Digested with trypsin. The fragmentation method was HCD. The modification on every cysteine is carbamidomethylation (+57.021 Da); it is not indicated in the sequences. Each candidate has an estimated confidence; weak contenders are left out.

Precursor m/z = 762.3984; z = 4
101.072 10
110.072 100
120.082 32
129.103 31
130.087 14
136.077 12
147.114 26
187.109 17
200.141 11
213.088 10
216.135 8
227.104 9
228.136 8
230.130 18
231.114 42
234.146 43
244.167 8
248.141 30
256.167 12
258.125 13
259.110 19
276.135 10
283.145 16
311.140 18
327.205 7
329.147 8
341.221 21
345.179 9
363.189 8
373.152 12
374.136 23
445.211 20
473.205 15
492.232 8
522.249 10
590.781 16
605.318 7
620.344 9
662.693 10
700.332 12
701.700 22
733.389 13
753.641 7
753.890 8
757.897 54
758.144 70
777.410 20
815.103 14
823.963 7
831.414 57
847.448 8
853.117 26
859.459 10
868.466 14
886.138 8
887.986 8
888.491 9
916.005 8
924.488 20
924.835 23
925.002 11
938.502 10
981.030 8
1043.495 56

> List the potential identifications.
QFDVNLQVPDRAVLGTIHPDPEIEESK
P(correct): 0.99
Alternatives: -

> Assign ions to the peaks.
147.114 [y1], 234.146 [y2], 363.189 [y3], 492.232 [y4], 605.318 [y5], 831.414 [y7], 1043.495 [y9], 522.249 [y9²⁺], 590.781 [y10²⁺], 701.700 [y19³⁺], 777.410 [y21³⁺], 815.103 [y22³⁺], 853.117 [y23³⁺], 886.138 [y24³⁺], 924.488 [y25³⁺], 276.135 [b2], 129.103 [y1-H2O], 130.087 [y1-NH3], 216.135 [y2-H2O], 345.179 [y3-H2O], 258.125 [b2-H2O], 259.110 [b2-NH3], 373.152 [b3-H2O], 374.136 [b3-NH3], 473.205 [b4-NH3], 700.332 [b6-NH3], 868.466 [b16-H2O²⁺], 925.002 [b17-H2O²⁺], 101.072 [a1], 248.141 [a2], 757.897 [precursor-H2O⁴⁺], 758.144 [precursor-NH3⁴⁺], 200.141 [internal NL-CO], 213.088 [internal PD], 227.104 [internal PE], 228.136 [internal NL], 327.205 [internal VNL], 329.147 [internal DVN], 341.221 [internal LQV], 110.072 [imm H], 120.082 [imm F]

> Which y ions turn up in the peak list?
y1, y2, y3, y4, y5, y7, y9, y10, y19, y21, y22, y23, y24 and y25.

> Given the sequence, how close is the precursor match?
From the calculated m/z, 762.3925, an error of +7.8 ppm follows.

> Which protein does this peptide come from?
Transport and Golgi organization protein 1 homolog (MIA3, Q5JRA6), residues 753 to 779.